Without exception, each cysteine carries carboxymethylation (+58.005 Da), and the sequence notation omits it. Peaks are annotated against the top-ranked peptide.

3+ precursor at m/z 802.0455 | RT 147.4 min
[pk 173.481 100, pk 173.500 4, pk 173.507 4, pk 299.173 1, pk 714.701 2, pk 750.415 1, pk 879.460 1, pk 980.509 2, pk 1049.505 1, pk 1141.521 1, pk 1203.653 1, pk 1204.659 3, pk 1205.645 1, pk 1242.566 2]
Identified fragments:
750.415 y6+
879.460 y7+
980.509 y8+
1141.521 y9+
1242.566 y10+
Assignment: CPALYWLSGLTCTEQNFITK
Reliability: very likely, 90%
Modified residues: only the fixed ones
Formula: C108H162N24O34S2
Calculated monoisotopic mass: 2403.1127 Da
Mass error: +0.8 ppm
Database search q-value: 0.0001
Precursor neutral mass: 2403.115 Da
Order not fixed by the main ion series: C1-L10, Q15-K20

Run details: Organism(s): Sus scrofa. Recorded for this sample: material: vocal fold; treatment: native (not decellularized). Proteins were proteolysed with trypsin. Spectrometer: Orbitrap Fusion.